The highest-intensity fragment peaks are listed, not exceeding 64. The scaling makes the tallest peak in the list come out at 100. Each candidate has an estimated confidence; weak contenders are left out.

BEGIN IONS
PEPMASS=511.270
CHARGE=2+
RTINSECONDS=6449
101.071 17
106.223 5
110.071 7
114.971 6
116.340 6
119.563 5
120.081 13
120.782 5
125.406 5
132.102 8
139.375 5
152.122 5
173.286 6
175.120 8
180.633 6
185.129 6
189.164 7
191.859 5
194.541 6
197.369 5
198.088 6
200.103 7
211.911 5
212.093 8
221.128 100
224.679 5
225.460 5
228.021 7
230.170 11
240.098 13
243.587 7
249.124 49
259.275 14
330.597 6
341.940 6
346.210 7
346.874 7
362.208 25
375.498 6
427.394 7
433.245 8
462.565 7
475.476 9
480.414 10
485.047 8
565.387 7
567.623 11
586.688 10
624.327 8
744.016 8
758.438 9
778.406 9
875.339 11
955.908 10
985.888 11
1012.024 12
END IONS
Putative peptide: TFLAQQSNI
Probability: 0.95
PTMs: none
Share of listed intensity explained: 38%
Cleavages seen: 4 of 8
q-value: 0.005
Organism: Mytilus galloprovincialis
Fragment ions:
ion	m/z
a2	221.128
b2	249.124
b3	362.208
imm(Q)	101.071
imm(F)	120.081
b4	433.245
y1	132.102

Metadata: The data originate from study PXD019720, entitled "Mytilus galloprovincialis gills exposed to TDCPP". Sample origin: Mytilus galloprovincialis. The enzyme used for digestion was trypsin. Spectra were acquired on LTQ Orbitrap Elite.